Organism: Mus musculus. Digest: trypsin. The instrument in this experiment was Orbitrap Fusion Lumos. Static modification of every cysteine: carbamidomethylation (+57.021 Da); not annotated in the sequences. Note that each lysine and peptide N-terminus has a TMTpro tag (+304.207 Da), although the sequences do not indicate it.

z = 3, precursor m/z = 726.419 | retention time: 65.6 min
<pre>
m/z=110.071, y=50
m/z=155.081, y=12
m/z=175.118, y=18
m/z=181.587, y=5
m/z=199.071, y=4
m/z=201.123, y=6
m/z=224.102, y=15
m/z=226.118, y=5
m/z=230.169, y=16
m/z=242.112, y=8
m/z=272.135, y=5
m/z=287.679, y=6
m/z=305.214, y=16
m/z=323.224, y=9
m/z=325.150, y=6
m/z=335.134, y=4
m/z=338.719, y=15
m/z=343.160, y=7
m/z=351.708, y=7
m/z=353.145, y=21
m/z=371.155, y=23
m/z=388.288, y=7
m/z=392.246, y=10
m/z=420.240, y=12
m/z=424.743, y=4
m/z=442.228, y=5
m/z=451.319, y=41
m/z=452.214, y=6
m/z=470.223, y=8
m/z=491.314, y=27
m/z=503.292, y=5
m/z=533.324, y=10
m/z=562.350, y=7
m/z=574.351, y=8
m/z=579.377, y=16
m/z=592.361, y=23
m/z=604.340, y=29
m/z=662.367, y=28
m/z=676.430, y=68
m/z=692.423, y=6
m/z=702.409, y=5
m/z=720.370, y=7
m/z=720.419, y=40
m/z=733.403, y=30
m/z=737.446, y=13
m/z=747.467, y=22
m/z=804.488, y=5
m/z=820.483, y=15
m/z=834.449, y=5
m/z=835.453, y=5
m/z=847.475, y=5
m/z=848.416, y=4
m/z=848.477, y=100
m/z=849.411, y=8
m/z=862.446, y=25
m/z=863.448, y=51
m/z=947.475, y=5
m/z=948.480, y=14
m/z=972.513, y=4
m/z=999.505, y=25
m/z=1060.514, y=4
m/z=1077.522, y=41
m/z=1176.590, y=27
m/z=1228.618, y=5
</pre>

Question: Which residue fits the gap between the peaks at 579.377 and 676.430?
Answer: The gap comes to 97.053. The residue that fits is proline (P), residue mass 97.053.

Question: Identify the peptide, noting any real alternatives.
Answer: SVTQQPGSEVIAPQK
Probability correct: 0.99

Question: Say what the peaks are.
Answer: {"b_5+": 848.477, "y_3+": 676.430, "y_1+": 451.319, "b_4+": 720.419, "b_2+": 491.314, "int. PGSE": 371.155, "b_3+": 592.361, "y_4+": 747.467, "y_2+": 579.377, "whole tag": 305.214, "y_3++": 338.719, "a_5+": 820.483, "int. PGS-H2O": 224.102, "b_1+": 392.246, "b_3-H2O+": 574.351, "int. PGS": 242.112, "int. PGSEV": 470.223, "y_2-NH3+": 562.350, "a_4+": 692.423, "y_13-NH3++": 835.453, "b_4-H2O+": 702.409}

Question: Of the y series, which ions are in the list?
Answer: y1, y2, y3 and y4.